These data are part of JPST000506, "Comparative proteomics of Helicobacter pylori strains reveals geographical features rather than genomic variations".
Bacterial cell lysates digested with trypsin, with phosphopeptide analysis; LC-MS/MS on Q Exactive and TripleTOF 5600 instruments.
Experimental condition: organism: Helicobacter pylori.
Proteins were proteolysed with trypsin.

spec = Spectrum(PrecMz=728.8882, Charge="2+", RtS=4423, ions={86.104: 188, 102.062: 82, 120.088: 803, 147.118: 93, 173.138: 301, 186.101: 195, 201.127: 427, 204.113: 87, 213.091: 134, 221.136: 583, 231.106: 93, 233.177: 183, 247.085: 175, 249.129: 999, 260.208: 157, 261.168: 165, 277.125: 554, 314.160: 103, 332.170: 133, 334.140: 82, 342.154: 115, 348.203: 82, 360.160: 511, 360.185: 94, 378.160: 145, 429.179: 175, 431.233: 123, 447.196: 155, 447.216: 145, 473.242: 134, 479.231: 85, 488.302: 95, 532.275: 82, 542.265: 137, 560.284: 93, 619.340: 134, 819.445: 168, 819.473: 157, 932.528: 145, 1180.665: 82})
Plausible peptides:
#1 FETFISIMDILK (prob. 99%)
PTMs: none
Monoisotopic mass: 1455.7683 Da
Matched intensity: 38%
Backbone bonds with an ion: 7 of 11
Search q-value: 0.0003
Protein: Biopolymer transport protein ExbD (exbD, O25898)
Position in protein: 104-115
Protein's organism: Helicobacter pylori
Order not shown by the fragments: F1-E2, S6-I7, D9-L11
Peak assignments:
147.118 → y(1)
249.129 → a(2)
277.125 → b(2)
360.160 → b(3)-18
378.160 → b(3)
447.196 → int. SIMD
473.242 → int. IMDI
488.302 → y(4)
619.340 → y(5)
819.473 → y(7)
932.528 → y(8)
1180.665 → y(10)